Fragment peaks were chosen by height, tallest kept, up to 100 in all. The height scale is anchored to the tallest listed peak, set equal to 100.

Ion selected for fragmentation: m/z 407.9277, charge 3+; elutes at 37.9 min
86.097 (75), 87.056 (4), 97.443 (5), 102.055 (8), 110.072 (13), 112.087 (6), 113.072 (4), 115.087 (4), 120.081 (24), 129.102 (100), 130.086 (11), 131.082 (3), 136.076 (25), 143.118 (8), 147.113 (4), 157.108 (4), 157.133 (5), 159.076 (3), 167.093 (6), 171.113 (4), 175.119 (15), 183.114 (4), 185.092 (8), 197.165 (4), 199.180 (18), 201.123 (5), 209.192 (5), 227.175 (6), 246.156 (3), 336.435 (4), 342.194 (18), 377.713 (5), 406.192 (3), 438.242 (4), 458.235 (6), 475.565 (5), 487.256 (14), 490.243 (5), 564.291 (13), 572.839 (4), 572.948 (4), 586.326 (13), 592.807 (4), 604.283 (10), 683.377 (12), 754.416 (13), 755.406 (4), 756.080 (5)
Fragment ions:
86.097  immonium L/I
112.087  immonium R-NH3
129.102  y1-H2O
130.086  y1-NH3
147.113  y1
342.194  y5++
377.713  y6++
586.326  y4
683.377  y5
754.416  y6
Candidate: IKIIAPPE(cam)RK (toss-up)
Observed mass: 1220.761 Da

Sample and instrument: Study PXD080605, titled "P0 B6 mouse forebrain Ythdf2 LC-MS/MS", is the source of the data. Sample source (organism): Mus musculus. Sample details: strain: C57BL/6; material: forebrain; time: postnatal day 0; genotype: wild type; treatment: Ythdf2 antibody pull-down; extract: co-immunoprecipitation, in-gel digest. Enzyme used for proteolysis: trypsin. Data were collected with HCD fragmentation on Q Exactive Plus.